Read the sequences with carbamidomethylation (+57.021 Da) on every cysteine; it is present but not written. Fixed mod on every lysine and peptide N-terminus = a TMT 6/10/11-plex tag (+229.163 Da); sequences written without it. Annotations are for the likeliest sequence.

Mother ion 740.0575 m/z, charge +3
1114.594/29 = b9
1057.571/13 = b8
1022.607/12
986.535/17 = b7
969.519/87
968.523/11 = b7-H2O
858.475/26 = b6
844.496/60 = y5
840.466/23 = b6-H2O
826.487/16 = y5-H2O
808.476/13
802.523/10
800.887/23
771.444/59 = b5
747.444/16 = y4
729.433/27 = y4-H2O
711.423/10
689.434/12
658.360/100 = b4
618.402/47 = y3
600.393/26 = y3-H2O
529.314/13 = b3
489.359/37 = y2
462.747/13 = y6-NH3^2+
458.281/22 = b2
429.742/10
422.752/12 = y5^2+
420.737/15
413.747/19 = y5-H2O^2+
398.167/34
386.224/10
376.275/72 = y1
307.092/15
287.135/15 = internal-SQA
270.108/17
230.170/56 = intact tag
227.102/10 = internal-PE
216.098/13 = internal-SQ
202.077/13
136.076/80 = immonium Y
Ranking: {"LDAELSQAGYN[Ammonia-loss]PEELK": "75%"}
Measured neutral mass: 2217.151 Da

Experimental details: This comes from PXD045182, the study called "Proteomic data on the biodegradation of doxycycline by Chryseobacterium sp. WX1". Sample species: Chryseobacterium sp. P567. The sample: strain: WX1; material: cells; time: 24 h; medium: doxycycline degradation medium. Digestion enzyme: trypsin. Fragmentation: HCD; instrument: Orbitrap Exploris 480.